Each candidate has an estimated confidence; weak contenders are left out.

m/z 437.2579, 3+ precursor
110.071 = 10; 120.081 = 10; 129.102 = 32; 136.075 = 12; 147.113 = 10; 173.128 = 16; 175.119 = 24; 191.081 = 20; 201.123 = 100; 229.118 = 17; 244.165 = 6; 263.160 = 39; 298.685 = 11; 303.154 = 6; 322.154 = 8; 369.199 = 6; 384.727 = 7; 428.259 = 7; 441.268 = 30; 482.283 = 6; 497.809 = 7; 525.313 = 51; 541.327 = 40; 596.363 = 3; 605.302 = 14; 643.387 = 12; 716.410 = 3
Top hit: DLSIIATPPARR [85%] / DISIIATPPARR [10%]
Leucine and isoleucine cannot be told apart here.
Formula: C57H100N18O17
Calculated mass: 1308.7514 Da
Intensity explained: 48%
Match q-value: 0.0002
Source protein: Transcription-repair-coupling factor (mfd, Q88KZ1)
Taxon: Pseudomonas putida
Observed mass: 1308.752 Da
Stretches of unproven order: D1-L2, A6-T7, P8-R11
Annotation, taking the likeliest candidate: y1 (175.119), a2 (201.123), b2 (229.118), y5++ (298.685), y7++ (384.727), y8++ (441.268), y4-NH3 (482.283), y9++ (497.809), y10++ (541.327), y5 (596.363)

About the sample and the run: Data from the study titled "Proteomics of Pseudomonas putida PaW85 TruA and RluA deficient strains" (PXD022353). This sample is of Pseudomonas putida KT2440 origin. Sample details: strain: PaW85 (KT2440 isogenic); material: whole cells; genotype: wild type; medium: M9 glucose + casamino acids; time: mid-log phase. Enzyme: trypsin. Acquired on LTQ Orbitrap XL.